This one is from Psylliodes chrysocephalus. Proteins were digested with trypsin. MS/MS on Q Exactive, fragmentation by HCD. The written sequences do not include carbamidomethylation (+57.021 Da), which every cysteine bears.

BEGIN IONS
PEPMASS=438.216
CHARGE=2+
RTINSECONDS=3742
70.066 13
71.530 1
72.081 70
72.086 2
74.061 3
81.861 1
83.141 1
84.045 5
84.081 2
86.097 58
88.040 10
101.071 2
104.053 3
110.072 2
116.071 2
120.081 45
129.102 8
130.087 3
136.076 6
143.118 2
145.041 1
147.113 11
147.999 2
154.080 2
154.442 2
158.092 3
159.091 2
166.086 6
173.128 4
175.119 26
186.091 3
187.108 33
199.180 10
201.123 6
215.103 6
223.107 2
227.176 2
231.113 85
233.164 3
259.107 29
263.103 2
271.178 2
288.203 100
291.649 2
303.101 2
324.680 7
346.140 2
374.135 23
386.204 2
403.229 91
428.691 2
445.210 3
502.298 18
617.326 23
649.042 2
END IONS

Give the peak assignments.
y1 (175.119), y2 (288.203), y3 (403.229), y4 (502.298), y5 (617.326), b2 (259.107), b3 (374.135), y1-NH3 (158.092), y2-NH3 (271.178), y3-NH3 (386.204), a1 (84.045), a2 (231.113), a3 (346.140), int DV-CO (187.108), int DV (215.103), int FD (263.103), immonium V (72.081), immonium L/I (86.097), immonium D (88.040), immonium Q (101.071), immonium F (120.081)

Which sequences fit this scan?
[-17.0265]-QFDVDLR - 99%

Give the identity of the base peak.
For m/z 288.203, the assignment is y2: the last 2 residues (LR), charge 1+.

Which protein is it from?
Cytochrome b5-related protein (PSYICH_LOCUS10420, A0A9P0D0U0), residues 402 to 408.